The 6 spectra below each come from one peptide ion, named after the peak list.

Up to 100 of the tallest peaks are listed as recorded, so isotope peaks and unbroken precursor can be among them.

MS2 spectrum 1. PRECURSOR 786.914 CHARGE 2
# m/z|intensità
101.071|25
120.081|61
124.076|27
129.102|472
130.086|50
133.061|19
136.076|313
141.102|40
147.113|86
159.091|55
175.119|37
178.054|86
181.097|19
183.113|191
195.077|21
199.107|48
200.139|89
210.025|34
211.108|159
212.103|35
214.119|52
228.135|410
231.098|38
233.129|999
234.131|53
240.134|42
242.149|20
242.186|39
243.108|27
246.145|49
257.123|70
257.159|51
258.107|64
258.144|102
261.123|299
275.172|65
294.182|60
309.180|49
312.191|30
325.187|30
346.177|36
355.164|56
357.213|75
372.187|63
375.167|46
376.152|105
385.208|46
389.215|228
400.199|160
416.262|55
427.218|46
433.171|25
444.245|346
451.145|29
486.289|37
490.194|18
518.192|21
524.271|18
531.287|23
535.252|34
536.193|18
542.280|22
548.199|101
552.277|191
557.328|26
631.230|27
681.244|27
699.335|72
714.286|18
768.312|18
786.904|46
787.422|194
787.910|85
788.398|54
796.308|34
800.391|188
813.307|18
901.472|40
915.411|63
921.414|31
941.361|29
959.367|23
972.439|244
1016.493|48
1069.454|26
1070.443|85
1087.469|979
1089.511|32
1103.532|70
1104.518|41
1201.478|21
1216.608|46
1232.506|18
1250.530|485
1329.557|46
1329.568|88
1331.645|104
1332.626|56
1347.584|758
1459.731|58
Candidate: IKDLSDEQIDQLR, 0.90
Chemical formula: C66H113N19O25 | Calculated monoisotopic mass: 1571.8155 Da | Precursor neutral mass: 1571.813 Da
Assigned peaks: 175.119 [y1] | 416.262 [y3] | 531.287 [y4] | 901.472 [y7] | 1016.493 [y8] | 1103.532 [y9] | 552.277 [y9^2] | 1216.608 [y10] | 1331.645 [y11] | 1459.731 [y12] | 242.186 [b2] | 357.213 [b3] | 557.328 [b5] | 101.071 [immonium Q]

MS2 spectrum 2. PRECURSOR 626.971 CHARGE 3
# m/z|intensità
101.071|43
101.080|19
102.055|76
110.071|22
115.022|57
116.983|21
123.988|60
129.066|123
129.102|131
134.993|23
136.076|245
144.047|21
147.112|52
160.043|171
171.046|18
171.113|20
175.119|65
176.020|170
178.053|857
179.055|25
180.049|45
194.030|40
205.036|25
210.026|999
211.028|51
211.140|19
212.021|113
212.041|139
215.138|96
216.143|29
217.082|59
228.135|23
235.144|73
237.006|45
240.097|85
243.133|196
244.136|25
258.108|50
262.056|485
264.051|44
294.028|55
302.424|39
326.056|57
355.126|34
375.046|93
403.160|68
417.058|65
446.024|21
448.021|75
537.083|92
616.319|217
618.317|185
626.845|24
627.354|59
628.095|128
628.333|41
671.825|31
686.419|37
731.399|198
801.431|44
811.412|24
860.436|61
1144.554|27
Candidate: EQYVQSEVDGKPTGWR, 0.90
Chemical formula: C82H123N23O28 | Calculated monoisotopic mass: 1877.8908 Da | Precursor neutral mass: 1877.891 Da
Assigned peaks: 175.119 [y1] | 616.319 [y5] | 801.431 [y7] | 1144.554 [y10] | 811.412 [y14^2] | 258.108 [b2] | 240.097 [b2-H2O] | 403.160 [b3-H2O] | 671.825 [b12-H2O^2] | 102.055 [a1] | 101.071 [immonium Q] | 136.076 [immonium Y]

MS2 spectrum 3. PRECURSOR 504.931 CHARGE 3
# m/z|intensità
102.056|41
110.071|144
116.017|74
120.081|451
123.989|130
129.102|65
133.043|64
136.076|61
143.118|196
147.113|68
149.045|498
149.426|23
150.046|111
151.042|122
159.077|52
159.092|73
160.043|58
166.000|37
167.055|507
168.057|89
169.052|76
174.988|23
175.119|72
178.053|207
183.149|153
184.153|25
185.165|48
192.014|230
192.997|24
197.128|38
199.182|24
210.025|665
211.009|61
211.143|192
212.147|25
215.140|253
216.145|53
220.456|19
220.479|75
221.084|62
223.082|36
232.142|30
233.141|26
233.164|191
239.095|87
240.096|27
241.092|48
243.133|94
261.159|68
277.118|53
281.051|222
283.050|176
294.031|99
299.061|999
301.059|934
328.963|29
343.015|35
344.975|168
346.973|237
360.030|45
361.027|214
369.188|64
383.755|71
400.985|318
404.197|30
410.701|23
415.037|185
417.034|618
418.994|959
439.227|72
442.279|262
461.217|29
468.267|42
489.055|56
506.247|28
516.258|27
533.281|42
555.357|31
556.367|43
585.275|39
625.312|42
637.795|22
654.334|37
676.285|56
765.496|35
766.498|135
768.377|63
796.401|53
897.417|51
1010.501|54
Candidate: LFEILENGEHVGR, 0.90
Chemical formula: C67H105N19O21 | Calculated monoisotopic mass: 1511.7732 Da | Precursor neutral mass: 1511.771 Da
Assigned peaks: 175.119 [y1] | 232.142 [y2] | 468.267 [y4] | 654.334 [y6] | 768.377 [y7] | 897.417 [y8] | 1010.501 [y9] | 261.159 [b2] | 233.164 [a2] | 102.056 [immonium E] | 110.071 [immonium H] | 120.081 [immonium F]

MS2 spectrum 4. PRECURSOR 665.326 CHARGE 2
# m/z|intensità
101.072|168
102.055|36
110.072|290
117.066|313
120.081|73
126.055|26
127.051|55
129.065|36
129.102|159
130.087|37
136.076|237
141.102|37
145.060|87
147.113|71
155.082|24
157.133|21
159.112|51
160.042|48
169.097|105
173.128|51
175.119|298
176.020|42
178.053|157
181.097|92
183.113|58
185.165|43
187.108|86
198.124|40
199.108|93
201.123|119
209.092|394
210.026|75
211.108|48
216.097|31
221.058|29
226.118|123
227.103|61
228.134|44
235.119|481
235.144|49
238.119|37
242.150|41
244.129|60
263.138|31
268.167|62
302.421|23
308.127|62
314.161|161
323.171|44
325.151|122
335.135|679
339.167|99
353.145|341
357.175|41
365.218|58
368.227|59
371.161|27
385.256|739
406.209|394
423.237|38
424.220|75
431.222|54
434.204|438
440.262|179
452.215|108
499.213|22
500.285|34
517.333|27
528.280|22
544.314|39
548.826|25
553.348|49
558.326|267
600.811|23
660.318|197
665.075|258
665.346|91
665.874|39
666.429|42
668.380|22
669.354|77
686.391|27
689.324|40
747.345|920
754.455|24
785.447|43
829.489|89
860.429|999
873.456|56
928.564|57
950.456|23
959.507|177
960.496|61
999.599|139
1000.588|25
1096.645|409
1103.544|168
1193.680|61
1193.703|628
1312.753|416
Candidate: EPGSVLSC[Carbamidomethyl]DPLR, 0.99
Chemical formula: C55H92N16O20S | Calculated monoisotopic mass: 1328.6395 Da | Precursor neutral mass: 1328.637 Da
Assigned peaks: 175.119 [y1] | 385.256 [y3] | 500.285 [y4] | 660.318 [y5] | 747.345 [y6] | 860.429 [y7] | 959.507 [y8] | 1103.544 [y10] | 600.811 [y11^2] | 227.103 [b2] | 371.161 [b4] | 368.227 [y3-NH3] | 209.092 [b2-H2O] | 353.145 [b4-H2O] | 452.215 [b5-H2O] | 102.055 [a1] | 199.108 [a2] | 226.118 [internal GSV-H2O] | 244.129 [internal GSV]

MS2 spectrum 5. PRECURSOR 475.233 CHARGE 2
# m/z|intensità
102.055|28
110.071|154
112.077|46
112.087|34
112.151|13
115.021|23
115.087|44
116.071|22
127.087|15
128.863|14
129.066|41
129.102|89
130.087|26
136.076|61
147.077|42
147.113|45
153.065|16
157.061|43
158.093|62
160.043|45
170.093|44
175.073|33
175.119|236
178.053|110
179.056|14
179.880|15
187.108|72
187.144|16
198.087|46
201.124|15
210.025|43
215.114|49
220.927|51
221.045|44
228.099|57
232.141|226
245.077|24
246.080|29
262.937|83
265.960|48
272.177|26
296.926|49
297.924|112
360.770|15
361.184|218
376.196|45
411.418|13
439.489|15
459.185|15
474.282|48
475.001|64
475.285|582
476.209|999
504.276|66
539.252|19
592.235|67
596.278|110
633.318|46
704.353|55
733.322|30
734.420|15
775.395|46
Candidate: SSAAESLER, 0.99
Chemical formula: C37H64N12O17 | Calculated monoisotopic mass: 948.4512 Da | Precursor neutral mass: 948.451 Da
Assigned peaks: 175.119 [y1] | 504.276 [y4] | 633.318 [y5] | 704.353 [y6] | 775.395 [y7] | 175.073 [b2] | 158.093 [y1-NH3] | 157.061 [b2-H2O] | 228.099 [b3-H2O] | 147.077 [a2] | 102.055 [immonium E] | 112.087 [immonium R-NH3]

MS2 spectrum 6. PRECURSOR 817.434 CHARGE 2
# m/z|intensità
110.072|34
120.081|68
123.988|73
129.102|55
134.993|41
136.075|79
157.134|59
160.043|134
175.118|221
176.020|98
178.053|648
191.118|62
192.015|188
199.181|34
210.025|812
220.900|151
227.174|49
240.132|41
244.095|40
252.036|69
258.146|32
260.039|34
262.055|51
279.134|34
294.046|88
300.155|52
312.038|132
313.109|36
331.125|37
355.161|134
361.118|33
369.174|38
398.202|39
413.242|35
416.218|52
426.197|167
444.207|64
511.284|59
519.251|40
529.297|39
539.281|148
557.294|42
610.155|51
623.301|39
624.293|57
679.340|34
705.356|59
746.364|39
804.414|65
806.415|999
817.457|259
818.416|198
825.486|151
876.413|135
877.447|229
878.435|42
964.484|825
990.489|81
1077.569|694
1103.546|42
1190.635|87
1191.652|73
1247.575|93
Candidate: LADGSIISAPGATGTFR, 0.90
Chemical formula: C71H116N20O24 | Calculated monoisotopic mass: 1632.8471 Da | Precursor neutral mass: 1632.853 Da
Assigned peaks: 175.118 [y1] | 806.415 [y8] | 877.447 [y9] | 964.484 [y10] | 1077.569 [y11] | 539.281 [y11^2] | 1190.635 [y12] | 300.155 [b3] | 444.207 [b5] | 557.294 [b6] | 426.197 [b5-H2O] | 157.134 [a2] | 529.297 [a6] | 199.181 [internal II-CO] | 227.174 [internal II] | 240.132 [internal GSI-H2O] | 258.146 [internal GSI] | 331.125 [internal ADGS] | 120.081 [immonium F]

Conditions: The proteins underwent trypsin digestion. Instrument | Orbitrap Fusion. The peak lists were processed by MaxQuant, which moves fragments of known charge to their 1+ m/z.